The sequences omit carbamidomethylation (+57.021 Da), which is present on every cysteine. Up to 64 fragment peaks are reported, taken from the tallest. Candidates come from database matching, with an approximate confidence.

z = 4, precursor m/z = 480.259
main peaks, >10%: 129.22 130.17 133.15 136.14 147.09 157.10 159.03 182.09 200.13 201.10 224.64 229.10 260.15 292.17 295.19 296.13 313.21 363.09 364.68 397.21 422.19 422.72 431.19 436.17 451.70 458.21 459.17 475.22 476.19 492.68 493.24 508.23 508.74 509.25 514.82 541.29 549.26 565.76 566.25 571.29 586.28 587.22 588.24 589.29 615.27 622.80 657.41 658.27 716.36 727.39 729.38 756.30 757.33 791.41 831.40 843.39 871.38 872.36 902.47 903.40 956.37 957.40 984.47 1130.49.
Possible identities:
- QAIYQALDLADRYHLK | 99%
Elemental formula: C87H136N24O25 | Backbone bonds with an ion: 11 of 15 | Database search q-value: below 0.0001 | Protein: PfkB (Tery_2734, Q111A6) | Protein positions: 151-166 | Protein's organism: Trichodesmium erythraeum | Residues whose order the peaks leave open: Q1-A2, Y4-A6, R12-Y13
Fragment assignments:
136.14  imm(Y)
565.76  y9^2
313.21  b3
508.23  y8^2
458.21  b4-H2O
902.47  y7
200.13  b2
260.15  y2
295.19  b3-H2O
147.09  y1
182.09  b2-H2O
658.27  b6-NH3 or y11^2
622.80  y10^2
587.22  b5-NH3
716.36  y5
831.40  y6
1130.49  y9
586.28  b5-H2O
397.21  y3

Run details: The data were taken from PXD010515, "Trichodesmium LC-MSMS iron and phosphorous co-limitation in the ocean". The origin of the sample is Trichodesmium erythraeum IMS101. Sample conditions: strain: IMS101. Digest: trypsin. MS/MS acquired on Orbitrap Fusion. Fragment tolerance: 0.5 m/z.